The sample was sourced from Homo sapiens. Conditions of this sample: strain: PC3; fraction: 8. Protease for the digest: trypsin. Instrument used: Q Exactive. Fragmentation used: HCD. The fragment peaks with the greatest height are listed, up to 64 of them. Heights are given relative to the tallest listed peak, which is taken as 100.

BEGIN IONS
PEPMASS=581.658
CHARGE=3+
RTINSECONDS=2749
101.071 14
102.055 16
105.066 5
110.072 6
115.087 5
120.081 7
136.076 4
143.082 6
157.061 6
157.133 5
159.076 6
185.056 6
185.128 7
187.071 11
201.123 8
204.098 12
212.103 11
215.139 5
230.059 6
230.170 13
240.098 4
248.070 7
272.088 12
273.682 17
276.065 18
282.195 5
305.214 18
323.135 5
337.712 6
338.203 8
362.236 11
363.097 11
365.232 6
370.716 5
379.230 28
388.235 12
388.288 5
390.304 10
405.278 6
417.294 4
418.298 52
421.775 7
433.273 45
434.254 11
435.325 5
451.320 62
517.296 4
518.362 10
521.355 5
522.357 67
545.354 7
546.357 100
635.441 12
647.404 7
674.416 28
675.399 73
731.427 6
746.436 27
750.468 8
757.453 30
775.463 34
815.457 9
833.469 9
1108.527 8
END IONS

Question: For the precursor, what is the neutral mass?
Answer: It comes to 1741.952 Da, via (m/z − 1.00728) × 3.

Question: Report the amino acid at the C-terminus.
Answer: Lysine, K.

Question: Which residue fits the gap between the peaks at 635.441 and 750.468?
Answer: The separation is 115.027, consistent with aspartate (D) at residue mass 115.027.

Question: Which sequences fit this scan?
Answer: (tmtpro)-GALEASC(cam)DLAK(tmtpro) - 99%

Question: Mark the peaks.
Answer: imm. E 102.06, internal-AL-CO 157.13, internal-AS 159.08, internal-AL 185.13, internal-SC(cam)-H2O 230.06, internal-SC(cam) 248.07, internal-C(cam)D 276.07, whole tag 305.21, b1 362.24, internal-SC(cam)D 363.10, a2 405.28, b2 433.27, y1 451.32, a3 518.36, y2 522.36, b3 546.36, y3 635.44, a4 647.40, b4 675.40, b5 746.44, y4 750.47, b6-H2O 815.46, b6 833.47, b8 1108.53

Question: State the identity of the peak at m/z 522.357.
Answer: The identity of the m/z 522.357 peak is y2: the last 2 residues (AK), charge 1+.